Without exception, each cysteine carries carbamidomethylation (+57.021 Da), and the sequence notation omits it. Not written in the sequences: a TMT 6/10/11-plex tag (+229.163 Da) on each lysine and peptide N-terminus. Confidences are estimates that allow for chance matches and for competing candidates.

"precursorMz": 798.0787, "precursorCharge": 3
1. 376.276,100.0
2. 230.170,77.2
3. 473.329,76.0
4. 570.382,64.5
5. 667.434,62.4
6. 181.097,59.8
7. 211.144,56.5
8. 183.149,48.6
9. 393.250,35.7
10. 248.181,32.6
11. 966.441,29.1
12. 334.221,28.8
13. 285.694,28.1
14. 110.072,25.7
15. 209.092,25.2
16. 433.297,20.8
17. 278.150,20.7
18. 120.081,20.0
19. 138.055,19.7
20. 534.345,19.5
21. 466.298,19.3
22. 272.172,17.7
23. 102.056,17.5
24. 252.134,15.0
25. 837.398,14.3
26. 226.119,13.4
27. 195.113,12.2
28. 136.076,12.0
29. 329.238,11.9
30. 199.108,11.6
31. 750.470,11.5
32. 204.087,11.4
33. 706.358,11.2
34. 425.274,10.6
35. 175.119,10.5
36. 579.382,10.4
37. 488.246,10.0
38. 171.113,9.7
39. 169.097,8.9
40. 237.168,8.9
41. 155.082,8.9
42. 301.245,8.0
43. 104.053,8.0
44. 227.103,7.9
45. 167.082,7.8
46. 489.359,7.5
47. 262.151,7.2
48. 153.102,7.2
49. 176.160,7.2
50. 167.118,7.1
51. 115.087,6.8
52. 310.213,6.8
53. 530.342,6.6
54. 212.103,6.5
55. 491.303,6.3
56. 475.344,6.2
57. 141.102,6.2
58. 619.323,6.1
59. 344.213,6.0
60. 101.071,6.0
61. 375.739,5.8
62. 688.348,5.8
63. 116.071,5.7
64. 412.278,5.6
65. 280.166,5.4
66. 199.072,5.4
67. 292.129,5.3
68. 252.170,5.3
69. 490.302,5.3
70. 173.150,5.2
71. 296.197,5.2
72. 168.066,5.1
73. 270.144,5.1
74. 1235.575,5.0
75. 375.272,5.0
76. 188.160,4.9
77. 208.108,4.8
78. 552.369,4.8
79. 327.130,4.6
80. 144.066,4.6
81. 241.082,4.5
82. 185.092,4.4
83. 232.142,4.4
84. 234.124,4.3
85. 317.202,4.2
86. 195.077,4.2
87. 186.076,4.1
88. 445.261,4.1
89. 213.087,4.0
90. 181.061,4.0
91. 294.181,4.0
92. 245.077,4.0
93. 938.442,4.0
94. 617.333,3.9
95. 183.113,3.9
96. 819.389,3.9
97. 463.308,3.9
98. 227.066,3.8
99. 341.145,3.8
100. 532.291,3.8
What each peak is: 376.276 = y1, 473.329 = y2, 237.168 = y2++, 570.382 = y3, 285.694 = y3++, 667.434 = y4, 334.221 = y4++, 344.213 = b1, 445.261 = b2, 532.291 = b3, 619.323 = b4, 706.358 = b5, 837.398 = b6, 966.441 = b7, 1235.575 = b10, 552.369 = y3-H2O, 750.470 = y5-H3PO4, 375.739 = y5-H3PO4++, 425.274 = y6-H3PO4++, 530.342 = y8-H3PO4++, 688.348 = b5-H2O, 819.389 = b6-H2O, 938.442 = a7, 252.134 = int PTA-H2O, 270.144 = int PTA, 310.213 = int PLV, 102.056 = imm(E), 104.053 = imm(M), 230.170 = whole tag
What it could be:
1. NTSSSMEPTAPLVT[Phospho]PPPK (confidence 99%)
Elemental formula: C96[13C]8H173N22[15N]2O35PS | Calculated monoisotopic mass: 2391.2163 Da | Error: -0.8 ppm | Bond coverage: 12 of 17 | From protein: Tudor and KH domain-containing protein (TDRKH, Q9Y2W6) | Residues: 239-256 | Species: Homo sapiens | Order taken from the database: P8-A10, P11-T14

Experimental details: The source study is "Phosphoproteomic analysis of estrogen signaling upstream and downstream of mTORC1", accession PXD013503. Source organism: Homo sapiens. Recorded for this sample: strain: MCF-7; material: cells; mixed conditions: estrogen; estrogen plus rapamycin. The instrument was Q Exactive.